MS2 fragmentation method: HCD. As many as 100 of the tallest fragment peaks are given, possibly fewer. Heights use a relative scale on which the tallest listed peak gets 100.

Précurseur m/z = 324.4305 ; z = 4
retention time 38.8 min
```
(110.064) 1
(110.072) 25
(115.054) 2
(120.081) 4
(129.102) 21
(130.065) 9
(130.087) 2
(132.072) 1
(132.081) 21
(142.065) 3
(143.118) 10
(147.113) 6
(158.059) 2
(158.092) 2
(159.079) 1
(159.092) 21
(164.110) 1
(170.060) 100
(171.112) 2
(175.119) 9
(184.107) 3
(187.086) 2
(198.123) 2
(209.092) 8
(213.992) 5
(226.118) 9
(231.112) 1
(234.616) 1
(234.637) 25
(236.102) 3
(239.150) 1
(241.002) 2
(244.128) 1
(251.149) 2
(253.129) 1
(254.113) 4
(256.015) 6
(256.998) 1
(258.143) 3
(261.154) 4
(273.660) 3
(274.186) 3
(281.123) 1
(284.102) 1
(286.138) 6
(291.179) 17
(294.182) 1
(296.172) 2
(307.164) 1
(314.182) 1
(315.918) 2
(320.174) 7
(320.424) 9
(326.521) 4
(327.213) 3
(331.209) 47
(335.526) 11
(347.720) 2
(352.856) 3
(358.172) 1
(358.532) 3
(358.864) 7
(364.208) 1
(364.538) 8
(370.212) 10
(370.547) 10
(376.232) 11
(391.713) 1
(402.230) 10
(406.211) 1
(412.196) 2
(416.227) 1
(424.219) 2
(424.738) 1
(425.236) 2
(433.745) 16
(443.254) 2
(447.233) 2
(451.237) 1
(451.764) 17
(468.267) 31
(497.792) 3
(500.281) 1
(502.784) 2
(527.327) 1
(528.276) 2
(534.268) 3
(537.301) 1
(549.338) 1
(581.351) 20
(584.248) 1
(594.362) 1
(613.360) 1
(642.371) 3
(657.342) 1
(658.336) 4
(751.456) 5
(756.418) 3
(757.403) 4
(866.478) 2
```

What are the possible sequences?
WNKDGILHGVR (0.99)

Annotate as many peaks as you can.
y1 (175.119) | y2 (274.186) | y3 (331.209) | y4 (468.267) | y4++ (234.637) | y5 (581.351) | y5++ (291.179) | y6++ (347.720) | y7 (751.456) | y7++ (376.232) | y8 (866.478) | y8++ (433.745) | y9++ (497.792) | y10+++ (370.212) | y1-NH3 (158.092) | y3-NH3 (314.182) | y4-NH3 (451.237) | y8-H2O++ (424.738) | y8-NH3++ (425.236) | b2-NH3 (284.102) | b3-NH3 (412.196) | b5-NH3 (584.248) | prec-NH3++++ (320.174) | internal GI-CO (143.118) | internal GI (171.112) | internal KD (244.128) | internal LH (251.149) | internal DGI (286.138) | internal NKD (358.172) | immonium H (110.072) | immonium W (159.092) | prec-NH3++++ isotope (320.424) | y10+++ isotope (370.547)

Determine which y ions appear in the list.
y1, y2, y3, y4, y5, y6, y7, y8, y9 and y10.

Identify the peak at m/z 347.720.
The peak at m/z 347.720 is assigned to y6++, which represents the last 6 residues (ILHGVR), charge 2+.